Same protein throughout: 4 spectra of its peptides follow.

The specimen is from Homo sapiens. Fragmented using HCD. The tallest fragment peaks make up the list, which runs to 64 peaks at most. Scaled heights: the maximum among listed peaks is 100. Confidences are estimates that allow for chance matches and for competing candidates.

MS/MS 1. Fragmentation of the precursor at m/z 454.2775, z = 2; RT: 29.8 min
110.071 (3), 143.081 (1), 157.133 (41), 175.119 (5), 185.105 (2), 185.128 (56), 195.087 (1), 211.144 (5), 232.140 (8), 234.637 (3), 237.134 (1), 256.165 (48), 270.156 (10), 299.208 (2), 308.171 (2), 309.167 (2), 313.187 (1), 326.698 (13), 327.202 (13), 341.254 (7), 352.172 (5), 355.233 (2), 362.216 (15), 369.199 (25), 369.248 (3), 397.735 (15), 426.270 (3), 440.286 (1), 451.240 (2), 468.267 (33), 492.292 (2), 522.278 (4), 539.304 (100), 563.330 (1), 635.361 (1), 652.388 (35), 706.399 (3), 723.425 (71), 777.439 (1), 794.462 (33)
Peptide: IAAIAVHGR
Match confidence: 0.99
Labelled peaks: 539.30 (y5), 723.43 (y7), 185.13 (b2), 256.17 (b3), 157.13 (a2), 652.39 (y6), 794.46 (y8), 468.27 (y4), 369.20 (y3), 362.22 (y7^2+), 397.74 (y8^2+), 327.20 (AAIA internal), 326.70 (y6^2+), 270.16 (y5^2+), 232.14 (y2), 341.25 (a4), 352.17 (y3-NH3), 175.12 (y1), 522.28 (y5-NH3), 706.40 (y7-NH3), 234.64 (y4^2+), 369.25 (b4), 110.07 (H immonium), 308.17 (AVH internal), 451.24 (y4-NH3), 355.23 (AIAV internal), 635.36 (y6-NH3), 237.13 (VH internal), 777.44 (y8-NH3), 143.08 (AA internal), 440.29 (b5), 195.09 (HG internal)

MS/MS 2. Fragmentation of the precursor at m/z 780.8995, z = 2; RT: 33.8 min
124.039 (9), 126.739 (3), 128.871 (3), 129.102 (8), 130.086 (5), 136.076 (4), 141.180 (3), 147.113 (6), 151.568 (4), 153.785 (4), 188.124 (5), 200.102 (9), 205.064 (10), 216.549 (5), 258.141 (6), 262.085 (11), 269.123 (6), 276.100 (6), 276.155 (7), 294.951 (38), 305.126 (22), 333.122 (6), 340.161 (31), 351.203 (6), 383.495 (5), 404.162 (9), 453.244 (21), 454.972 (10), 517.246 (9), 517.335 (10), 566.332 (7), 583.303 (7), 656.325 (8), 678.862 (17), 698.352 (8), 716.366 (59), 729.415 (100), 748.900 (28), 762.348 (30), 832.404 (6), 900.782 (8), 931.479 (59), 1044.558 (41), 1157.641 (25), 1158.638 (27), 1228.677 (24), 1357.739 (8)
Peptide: GM(ox)GAALLSDPDKIEK
Match confidence: 0.99
Labelled peaks: 729.42 (y6), 931.48 (y8), 1044.56 (y9), 340.16 (b5-CH4SO), 748.90 (p-CH4SO^2+), 1158.64 (y10 isotope), 1157.64 (y10), 1228.68 (y11), 305.13 (a4), 453.24 (b6-CH4SO), 262.09 (b3), 205.06 (b2), 517.34 (y4), 517.25 (b6), 404.16 (b5), 200.10 (GAA internal), 129.10 (y1-H2O), 276.16 (y2), 566.33 (b7-CH4SO), 269.12 (b4-CH4SO), 276.10 (M(ox)GA internal), 147.11 (y1), 333.12 (b4), 130.09 (y1-NH3)

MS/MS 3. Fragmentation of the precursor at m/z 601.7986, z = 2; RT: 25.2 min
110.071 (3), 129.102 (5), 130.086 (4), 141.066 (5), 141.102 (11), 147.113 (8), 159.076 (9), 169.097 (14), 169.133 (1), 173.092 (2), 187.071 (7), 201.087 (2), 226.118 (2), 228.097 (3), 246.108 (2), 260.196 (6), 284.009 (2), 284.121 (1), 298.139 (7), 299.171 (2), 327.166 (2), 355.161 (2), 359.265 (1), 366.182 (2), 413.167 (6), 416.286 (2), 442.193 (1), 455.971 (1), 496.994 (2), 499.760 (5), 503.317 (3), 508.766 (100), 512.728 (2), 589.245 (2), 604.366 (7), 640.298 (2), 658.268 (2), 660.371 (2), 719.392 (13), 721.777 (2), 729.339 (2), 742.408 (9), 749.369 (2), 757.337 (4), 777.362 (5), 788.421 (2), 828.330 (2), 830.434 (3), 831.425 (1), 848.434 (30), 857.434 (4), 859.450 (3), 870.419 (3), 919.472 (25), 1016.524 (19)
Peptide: GEPAEDTSGVIK
Match confidence: 0.99
Labelled peaks: 508.77 (y10^2+), 848.43 (y8), 919.47 (y9), 1016.52 (y10), 169.10 (PA internal), 719.39 (y7), 141.10 (PA-CO internal), 159.08 (a2), 147.11 (y1), 604.37 (y6), 187.07 (b2), 298.14 (EPA internal), 260.20 (y2), 413.17 (PAED internal), 499.76 (y10-H2O^2+), 129.10 (y1-H2O), 130.09 (y1-NH3), 503.32 (y5), 228.10 (TSG-H2O internal), 201.09 (AE internal), 246.11 (TSG internal), 327.17 (a4), 355.16 (b4), 416.29 (y4), 173.09 (AE-CO internal), 359.27 (y3), 284.12 (b3)

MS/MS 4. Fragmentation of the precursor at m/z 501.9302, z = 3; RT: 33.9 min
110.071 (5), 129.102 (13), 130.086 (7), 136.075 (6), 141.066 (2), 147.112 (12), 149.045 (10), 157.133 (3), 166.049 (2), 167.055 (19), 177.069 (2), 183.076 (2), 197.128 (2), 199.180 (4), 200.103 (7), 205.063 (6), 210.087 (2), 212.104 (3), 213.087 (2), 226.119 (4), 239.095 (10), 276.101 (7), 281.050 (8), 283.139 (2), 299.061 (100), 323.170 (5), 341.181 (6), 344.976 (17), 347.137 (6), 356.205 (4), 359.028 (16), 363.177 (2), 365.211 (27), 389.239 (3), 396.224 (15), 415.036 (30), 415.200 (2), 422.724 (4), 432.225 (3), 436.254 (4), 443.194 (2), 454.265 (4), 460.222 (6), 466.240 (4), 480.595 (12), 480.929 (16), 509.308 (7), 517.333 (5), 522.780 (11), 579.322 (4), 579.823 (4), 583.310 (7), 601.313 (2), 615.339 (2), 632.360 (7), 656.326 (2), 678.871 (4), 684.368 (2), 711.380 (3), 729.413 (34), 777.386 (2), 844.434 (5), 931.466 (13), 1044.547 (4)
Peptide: M(ox)GAALLSDPDKIEK
Match confidence: 0.99
Labelled peaks: 729.41 (y6), 365.21 (y6^2+), 480.93 (p-CH4SO^3+ isotope), 396.22 (b5-CH4SO), 129.10 (y1-H2O), 931.47 (y8), 480.60 (p-CH4SO^3+), 147.11 (y1), 522.78 (y9^2+), 276.10 (b3), 583.31 (PDKIE internal), 509.31 (b6-CH4SO), 632.36 (y5), 200.10 (GAA internal), 130.09 (y1-NH3), 205.06 (b2), 460.22 (b5), 341.18 (PDK internal), 347.14 (b4), 844.43 (y7), 517.33 (y4), 466.24 (y8^2+), 1044.55 (y9), 356.21 (y6-H2O^2+), 422.72 (y7^2+), 454.27 (PDKI internal), 579.82 (y10^2+ isotope), 579.32 (y10^2+), 678.87 (y13^2+), 432.23 (a5), 389.24 (y3), 212.10 (b3-CH4SO), 615.34 (y5-NH3), 177.07 (a2), 141.07 (b2-CH4SO), 283.14 (b4-CH4SO)

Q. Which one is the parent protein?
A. tRNA-dihydrouridine(20) synthase [NAD(P)+]-like (DUS2, Q9NX74).

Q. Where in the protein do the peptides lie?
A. GMGAALLSDPDKIEK (125-139), MGAALLSDPDKIEK (126-139), IAAIAVHGR (177-185), GEPAEDTSGVIK (343-354).

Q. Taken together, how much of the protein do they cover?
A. A total of 36 of 493 residues (7%).